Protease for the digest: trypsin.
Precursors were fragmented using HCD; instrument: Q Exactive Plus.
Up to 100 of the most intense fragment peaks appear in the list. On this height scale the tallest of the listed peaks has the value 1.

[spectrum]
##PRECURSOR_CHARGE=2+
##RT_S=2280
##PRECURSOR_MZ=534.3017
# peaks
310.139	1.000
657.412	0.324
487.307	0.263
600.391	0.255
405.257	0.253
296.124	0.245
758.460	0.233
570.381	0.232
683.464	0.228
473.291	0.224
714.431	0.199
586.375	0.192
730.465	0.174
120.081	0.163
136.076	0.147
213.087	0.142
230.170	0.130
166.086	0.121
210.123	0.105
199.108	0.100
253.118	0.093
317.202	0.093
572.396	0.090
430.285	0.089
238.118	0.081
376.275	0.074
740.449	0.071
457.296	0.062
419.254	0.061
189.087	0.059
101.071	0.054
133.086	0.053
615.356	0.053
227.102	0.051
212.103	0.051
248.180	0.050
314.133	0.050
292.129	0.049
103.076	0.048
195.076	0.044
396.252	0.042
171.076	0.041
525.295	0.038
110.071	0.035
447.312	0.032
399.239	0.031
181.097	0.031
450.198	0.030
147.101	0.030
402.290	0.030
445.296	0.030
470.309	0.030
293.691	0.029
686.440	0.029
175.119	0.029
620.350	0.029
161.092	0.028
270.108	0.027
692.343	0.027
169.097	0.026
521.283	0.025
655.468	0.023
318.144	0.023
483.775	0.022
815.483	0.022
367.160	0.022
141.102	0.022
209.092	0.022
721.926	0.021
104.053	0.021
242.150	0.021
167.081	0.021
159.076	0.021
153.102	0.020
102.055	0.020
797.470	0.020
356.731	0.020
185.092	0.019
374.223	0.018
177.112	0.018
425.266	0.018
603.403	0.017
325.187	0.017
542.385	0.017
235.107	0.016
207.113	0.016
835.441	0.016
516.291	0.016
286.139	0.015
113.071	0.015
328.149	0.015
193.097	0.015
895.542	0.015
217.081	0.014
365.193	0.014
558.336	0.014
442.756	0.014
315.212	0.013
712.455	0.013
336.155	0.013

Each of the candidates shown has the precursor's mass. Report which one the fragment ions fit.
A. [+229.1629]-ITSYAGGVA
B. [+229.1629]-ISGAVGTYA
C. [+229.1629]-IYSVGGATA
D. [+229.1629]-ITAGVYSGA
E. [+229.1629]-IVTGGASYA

Which one? B, [+229.1629]-ISGAVGTYA.

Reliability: 0.95
Peaks accounted for:
136.076	imm(Y)
230.170	tag ion
235.107	y2-H2O
253.118	y2
336.155	y3-H2O
402.290	a2
430.285	b2
487.307	b3
525.295	p-H2O++
657.412	b5
686.440	a6
714.431	b6
797.470	b7-H2O
815.483	b7